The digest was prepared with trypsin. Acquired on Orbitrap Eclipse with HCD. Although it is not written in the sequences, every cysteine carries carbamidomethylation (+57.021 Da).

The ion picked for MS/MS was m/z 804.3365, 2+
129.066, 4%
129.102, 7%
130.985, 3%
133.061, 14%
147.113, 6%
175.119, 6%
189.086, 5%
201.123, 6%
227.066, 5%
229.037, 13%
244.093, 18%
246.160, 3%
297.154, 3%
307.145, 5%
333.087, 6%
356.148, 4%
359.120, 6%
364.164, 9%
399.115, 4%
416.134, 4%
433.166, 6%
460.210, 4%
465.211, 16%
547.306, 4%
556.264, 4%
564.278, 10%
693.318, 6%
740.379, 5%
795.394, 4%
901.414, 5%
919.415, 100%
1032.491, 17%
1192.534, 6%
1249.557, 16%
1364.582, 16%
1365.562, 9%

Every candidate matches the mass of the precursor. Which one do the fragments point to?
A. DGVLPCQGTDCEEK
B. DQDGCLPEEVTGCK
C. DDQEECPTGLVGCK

The peptide is DQDGCLPEEVTGCK (B). Matched fragment ions of the b and y series: 1 for A, 15 for B and 5 for C.

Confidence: 0.99
Fragment assignments: {"147.11": "y1", "307.15": "y2", "364.16": "y3", "465.21": "y4", "564.28": "y5", "693.32": "y6", "919.42": "y8", "460.21": "y8^2", "1032.49": "y9", "1192.53": "y10", "1249.56": "y11", "1364.58": "y12", "244.09": "b2", "359.12": "b3", "416.13": "b4", "129.10": "y1-H2O", "901.41": "y8-H2O", "227.07": "b2-NH3", "399.12": "b4-NH3", "201.12": "int. VT", "333.09": "int. DGC"}